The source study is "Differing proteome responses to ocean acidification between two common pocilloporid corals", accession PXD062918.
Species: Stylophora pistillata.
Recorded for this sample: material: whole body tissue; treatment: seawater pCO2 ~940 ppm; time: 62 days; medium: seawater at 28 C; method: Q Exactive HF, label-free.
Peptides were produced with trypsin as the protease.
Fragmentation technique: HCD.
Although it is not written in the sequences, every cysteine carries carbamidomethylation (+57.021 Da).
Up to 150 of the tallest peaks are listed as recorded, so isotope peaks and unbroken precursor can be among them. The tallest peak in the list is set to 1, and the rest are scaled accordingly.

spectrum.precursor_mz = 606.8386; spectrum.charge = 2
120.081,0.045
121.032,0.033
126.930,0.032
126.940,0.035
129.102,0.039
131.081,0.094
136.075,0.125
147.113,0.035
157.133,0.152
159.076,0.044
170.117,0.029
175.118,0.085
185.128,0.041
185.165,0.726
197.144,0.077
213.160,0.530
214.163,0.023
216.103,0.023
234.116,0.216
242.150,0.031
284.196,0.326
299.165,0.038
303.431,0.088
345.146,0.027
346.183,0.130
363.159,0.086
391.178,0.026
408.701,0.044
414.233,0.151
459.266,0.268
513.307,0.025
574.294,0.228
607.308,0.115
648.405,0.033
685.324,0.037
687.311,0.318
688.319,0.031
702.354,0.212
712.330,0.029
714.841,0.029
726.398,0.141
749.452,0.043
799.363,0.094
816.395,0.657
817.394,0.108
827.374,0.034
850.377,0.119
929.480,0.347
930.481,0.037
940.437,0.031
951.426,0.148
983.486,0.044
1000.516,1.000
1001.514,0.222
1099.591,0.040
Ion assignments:
m/z 175.118: y_1
m/z 346.183: y_3
m/z 459.266: y_4
m/z 574.294: y_5
m/z 702.354: y_6
m/z 816.395: y_7
m/z 408.701: y_7 2+
m/z 929.480: y_8
m/z 1000.516: y_9
m/z 1099.591: y_10
m/z 213.160: b_2
m/z 284.196: b_3
m/z 685.324: y_6-NH3
m/z 799.363: y_7-NH3
m/z 983.486: y_9-NH3
m/z 185.165: a_2
m/z 157.133: int(AL-CO)
m/z 185.128: int(AL)
m/z 214.163: b_2 isotope
m/z 817.394: y_7 isotope
m/z 930.481: y_8 isotope
m/z 1001.514: y_9 isotope
Putative peptide: LVALNQDLGNR
Estimated confidence: 99%
Could also be: none in contention
Modifications: none; Theoretical neutral mass: 1211.6622 Da; Precursor mass error: +0.3 ppm; Intensity explained: 69%; Backbone bonds with an ion: 9 of 10; Protein: Microtubule-actin cross-linking factor 1, isoforms 1/2/3/5 (MACF1, A0A2B4SNH0); Taxon: Stylophora pistillata